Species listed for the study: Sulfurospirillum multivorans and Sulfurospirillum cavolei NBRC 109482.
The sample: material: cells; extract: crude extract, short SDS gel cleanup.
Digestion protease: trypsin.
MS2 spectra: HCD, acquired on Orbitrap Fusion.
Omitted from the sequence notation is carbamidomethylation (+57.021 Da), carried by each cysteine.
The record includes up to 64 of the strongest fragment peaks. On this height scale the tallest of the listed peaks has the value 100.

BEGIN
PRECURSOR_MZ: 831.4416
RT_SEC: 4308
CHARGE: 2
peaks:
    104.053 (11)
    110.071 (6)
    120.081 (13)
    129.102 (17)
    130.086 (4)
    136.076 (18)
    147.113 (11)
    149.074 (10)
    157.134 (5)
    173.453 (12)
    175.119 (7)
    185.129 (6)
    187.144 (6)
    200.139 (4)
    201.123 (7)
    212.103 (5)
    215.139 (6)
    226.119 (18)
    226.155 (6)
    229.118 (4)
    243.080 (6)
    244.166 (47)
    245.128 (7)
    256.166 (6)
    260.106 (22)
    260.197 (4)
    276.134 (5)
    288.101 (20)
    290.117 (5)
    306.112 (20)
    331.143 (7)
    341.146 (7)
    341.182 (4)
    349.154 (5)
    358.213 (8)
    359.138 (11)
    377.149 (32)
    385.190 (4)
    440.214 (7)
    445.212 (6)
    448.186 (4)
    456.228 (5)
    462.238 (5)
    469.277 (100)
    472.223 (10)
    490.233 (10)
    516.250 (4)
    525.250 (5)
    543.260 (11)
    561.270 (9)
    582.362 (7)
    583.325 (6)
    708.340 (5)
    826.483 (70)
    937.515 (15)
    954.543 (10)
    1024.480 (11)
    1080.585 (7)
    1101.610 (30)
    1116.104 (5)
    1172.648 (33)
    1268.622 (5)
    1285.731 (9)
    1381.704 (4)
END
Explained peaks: 147.113 [y(1) +K] | 244.166 [y(2) +P] | 469.277 [y(4) +PQ] | 582.362 [y(5) +I] | 826.483 [y(7) +PF] | 954.543 [y(8) +Q] | 1101.610 [y(9) +F] | 1172.648 [y(10) +A] | 1285.731 [y(11) +L] | 306.112 [b(3) +SSM] | 377.149 [b(4) +A] | 490.233 [b(5) +L] | 561.270 [b(6) +A] | 708.340 [b(7) +F] | 129.102 [y(1)-H2O] | 130.086 [y(1)-NH3] | 226.155 [y(2)-H2O] | 937.515 [y(8)-NH3] | 288.101 [b(3)-H2O] | 359.138 [b(4)-H2O] | 472.223 [b(5)-H2O] | 543.260 [b(6)-H2O] | 349.154 [a(4)] | 462.238 [a(5)] | 157.134 [internal-AL-CO] | 185.129 [internal-AL] | 226.119 [internal-QP] | 245.128 [internal-PF] | 256.166 [internal-ALA] | 276.134 [internal-FQ] | 290.117 [internal-SMA] | 358.213 [internal-PFI] | 583.325 [internal-PFIPQ] | 104.053 [immonium M] | 120.081 [immonium F]
Proposed peptide: SSMALAFQPFIPQPK
Probability correct: 0.99
Modified residues: none | Elemental formula: C78H120N18O20S | Mass error: +2.4 ppm | Explained intensity: 74% | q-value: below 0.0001 | From protein: P-type Zn(2+) transporter (SMUL_2748, A0AA86AQK7) | Location: 101-115 | Taxon: Sulfurospirillum multivorans